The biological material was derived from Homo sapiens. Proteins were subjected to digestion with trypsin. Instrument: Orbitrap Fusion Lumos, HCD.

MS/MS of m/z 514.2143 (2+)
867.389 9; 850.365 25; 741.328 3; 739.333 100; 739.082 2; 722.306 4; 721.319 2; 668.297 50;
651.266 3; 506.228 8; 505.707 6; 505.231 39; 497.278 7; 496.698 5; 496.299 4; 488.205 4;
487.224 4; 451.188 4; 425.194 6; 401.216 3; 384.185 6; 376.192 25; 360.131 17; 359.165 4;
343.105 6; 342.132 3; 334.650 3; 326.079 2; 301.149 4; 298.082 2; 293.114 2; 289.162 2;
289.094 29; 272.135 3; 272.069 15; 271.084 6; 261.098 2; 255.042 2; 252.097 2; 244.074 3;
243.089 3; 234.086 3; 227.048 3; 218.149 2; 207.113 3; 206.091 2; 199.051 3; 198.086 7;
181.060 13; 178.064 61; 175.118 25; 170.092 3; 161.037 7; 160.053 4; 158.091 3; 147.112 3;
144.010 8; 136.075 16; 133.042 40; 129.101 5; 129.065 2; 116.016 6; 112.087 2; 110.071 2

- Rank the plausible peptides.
  1. C(cam)QAYESNR: confident

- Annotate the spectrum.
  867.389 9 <y7>; 850.365 25 <y7-17>; 741.328 3 <unknown>; 739.333 100 <y6>; 739.082 2 <unknown>; 722.306 4 <y6-17>; 721.319 2 <y6-18>; 668.297 50 <y5>;
651.266 3 <y5-17>; 506.228 8 <unknown>; 505.707 6 <unknown>; 505.231 39 <y4>; 497.278 7 <unknown>; 496.698 5 <unknown>; 496.299 4 <unknown>; 488.205 4 <y4-17>;
487.224 4 <y4-18>; 451.188 4 <unknown>; 425.194 6 <y7-18^2+>; 401.216 3 <unknown>; 384.185 6 <unknown>; 376.192 25 <y3>; 360.131 17 <b3>; 359.165 4 <y3-17>;
343.105 6 <b3-17>; 342.132 3 <unknown>; 334.650 3 <y5^2+>; 326.079 2 <unknown>; 301.149 4 <unknown>; 298.082 2 <unknown>; 293.114 2 <unknown>; 289.162 2 <y2>;
289.094 29 <b2>; 272.135 3 <y2-17>; 272.069 15 <b2-17>; 271.084 6 <b2-18>; 261.098 2 <a2>; 255.042 2 <unknown>; 252.097 2 <unknown>; 244.074 3 <unknown>;
243.089 3 <unknown>; 234.086 3 <unknown>; 227.048 3 <unknown>; 218.149 2 <unknown>; 207.113 3 <unknown>; 206.091 2 <unknown>; 199.051 3 <unknown>; 198.086 7 <unknown>;
181.060 13 <unknown>; 178.064 61 <unknown>; 175.118 25 <y1>; 170.092 3 <unknown>; 161.037 7 <unknown>; 160.053 4 <unknown>; 158.091 3 <y1-17>; 147.112 3 <unknown>;
144.010 8 <unknown>; 136.075 16 <immonium Y>; 133.042 40 <a1>; 129.101 5 <unknown>; 129.065 2 <unknown>; 116.016 6 <unknown>; 112.087 2 <immonium R-17>; 110.071 2 <unknown>

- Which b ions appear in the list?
  b2 and b3.

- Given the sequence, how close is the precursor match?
  Theoretical m/z = 514.2167, thus error = -4.7 ppm.

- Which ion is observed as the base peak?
  m/z 739.333 corresponds to y6, i.e. the last 6 residues (AYESNR), charge 1+.

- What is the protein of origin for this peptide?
  Afamin (AFM, P43652), residues 148 to 155.